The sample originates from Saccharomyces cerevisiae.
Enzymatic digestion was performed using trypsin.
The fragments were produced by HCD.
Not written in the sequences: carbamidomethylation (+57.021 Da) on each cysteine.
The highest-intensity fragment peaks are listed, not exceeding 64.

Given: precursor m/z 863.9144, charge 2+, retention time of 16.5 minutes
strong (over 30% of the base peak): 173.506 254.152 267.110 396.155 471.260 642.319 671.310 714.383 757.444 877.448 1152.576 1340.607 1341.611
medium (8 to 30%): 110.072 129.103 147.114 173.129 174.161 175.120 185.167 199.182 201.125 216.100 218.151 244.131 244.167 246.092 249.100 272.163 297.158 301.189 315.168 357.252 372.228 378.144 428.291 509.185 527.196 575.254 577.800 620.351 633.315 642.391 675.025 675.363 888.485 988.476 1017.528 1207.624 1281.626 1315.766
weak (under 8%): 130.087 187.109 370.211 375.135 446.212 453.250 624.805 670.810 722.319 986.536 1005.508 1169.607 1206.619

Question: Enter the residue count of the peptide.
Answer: The peptide is 15 residues long.

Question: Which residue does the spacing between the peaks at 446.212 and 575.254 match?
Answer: The interval measures 129.042 and matches glutamate (E), residue mass 129.043.

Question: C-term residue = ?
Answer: Glutamine, Q.

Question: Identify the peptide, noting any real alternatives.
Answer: VTNMEFQYPGTSKPQ
Confidence in the match: near certain

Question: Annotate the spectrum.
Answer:
244.131	y2
372.228	y3
714.383	y7
877.448	y8
1005.508	y9
1152.576	y10
1281.626	y11
201.125	b2
315.168	b3
446.212	b4
575.254	b5
722.319	b6
988.476	y9-NH3
297.158	b3-H2O
173.129	a2
375.135	int NME
471.260	int PGTSK

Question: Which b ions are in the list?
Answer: b2, b3, b4, b5 and b6.

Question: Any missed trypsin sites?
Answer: None.

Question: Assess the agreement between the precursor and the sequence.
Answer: The theoretical value, m/z 863.9089, yields a relative error of +6.4 ppm.

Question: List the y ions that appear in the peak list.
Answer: y2, y3, y7, y8, y9, y10 and y11.